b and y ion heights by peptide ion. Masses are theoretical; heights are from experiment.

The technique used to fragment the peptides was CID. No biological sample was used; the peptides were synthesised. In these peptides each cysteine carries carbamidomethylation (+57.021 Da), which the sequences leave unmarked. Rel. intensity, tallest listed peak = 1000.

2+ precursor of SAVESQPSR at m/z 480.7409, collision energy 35
159.076:85 [b2]
175.119:155 [y1]
258.145:211 [b3]
262.151:42 [y2]
287.651:56 [y5 2+]
352.172:28 [y6 2+]
359.204:817 [y3]
387.187:253 [b4]
401.706:1000 [y7 2+]
437.225:113 [y8 2+]
474.219:127 [b5]
487.262:113 [y4]
574.294:521 [y5]
602.278:352 [b6]
699.331:14 [b7]
703.337:563 [y6]
786.363:70 [b8]
802.405:197 [y7]

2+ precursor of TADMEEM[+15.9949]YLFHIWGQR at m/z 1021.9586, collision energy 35
360.199:136 [y3]
546.278:636 [y4]
548.202:45 [b5]
659.362:545 [y5]
677.245:45 [b6]
748.361:91 [y11 2+]
796.421:1000 [y6]
812.882:45 [y12 2+]
878.403:636 [y13 2+]
934.903:91 [b15 2+]
935.916:227 [y14 2+]
943.490:1000 [y7]
971.435:45 [y15 2+]
987.343:91 [b8]
1056.574:455 [y8]
1100.427:91 [b9]
1219.637:364 [y9]
1247.496:136 [b10]
1366.672:227 [y10]
1384.555:318 [b11]
1495.715:91 [y11]
1497.639:455 [b12]
1683.718:227 [b13]
1868.798:91 [b15]

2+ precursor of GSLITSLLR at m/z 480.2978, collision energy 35
175.119:60 [y1]
258.145:160 [b3]
288.203:120 [y2]
371.229:400 [b4]
401.287:80 [y3]
408.271:170 [y7 2+]
451.787:20 [y8 2+]
472.277:190 [b5]
488.319:340 [y4]
559.309:50 [b6]
589.367:1000 [y5]
672.393:60 [b7]
702.451:330 [y6]
785.477:100 [b8]
815.535:40 [y7]

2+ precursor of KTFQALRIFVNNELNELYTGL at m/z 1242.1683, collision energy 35
453.234:30 [y4]
566.318:30 [y5]
576.314:20 [b5]
689.398:60 [b6]
695.361:20 [y6]
716.907:20 [b12 2+]
781.428:40 [b13 2+]
809.404:30 [y7]
837.970:60 [b14 2+]
845.499:170 [b7]
894.991:70 [b15 2+]
897.973:10 [y15 2+]
922.488:40 [y8]
954.515:20 [y16 2+]
958.583:210 [b8]
959.513:250 [b16 2+]
990.033:60 [y17 2+]
1016.055:720 [b17 2+]
1051.531:20 [y9]
1054.063:20 [y18 2+]
1097.586:1000 [b18 2+]
1105.652:310 [b9]
1127.597:10 [y19 2+]
1148.110:660 [b19 2+]
1165.573:20 [y10]
1176.621:360 [b20 2+]
1178.121:130 [y20 2+]
1204.720:510 [b10]
1279.616:40 [y11]
1318.763:160 [b11]
1378.685:30 [y12]
1432.806:100 [b12]
1525.753:20 [y13]
1561.849:170 [b13]
1638.837:10 [y14]
1674.933:210 [b14]
1788.976:90 [b15]
1794.938:40 [y15]
1908.023:20 [y16]
1918.018:70 [b16]
1979.060:20 [y17]

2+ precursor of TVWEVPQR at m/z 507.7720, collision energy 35
201.123:200 [b2]
387.203:60 [b3]
400.230:280 [y3]
407.714:1000 [y6 2+]
499.299:130 [y4]
516.245:40 [b4]
615.314:150 [b5]
628.341:110 [y5]
814.421:800 [y6]
840.425:10 [b7]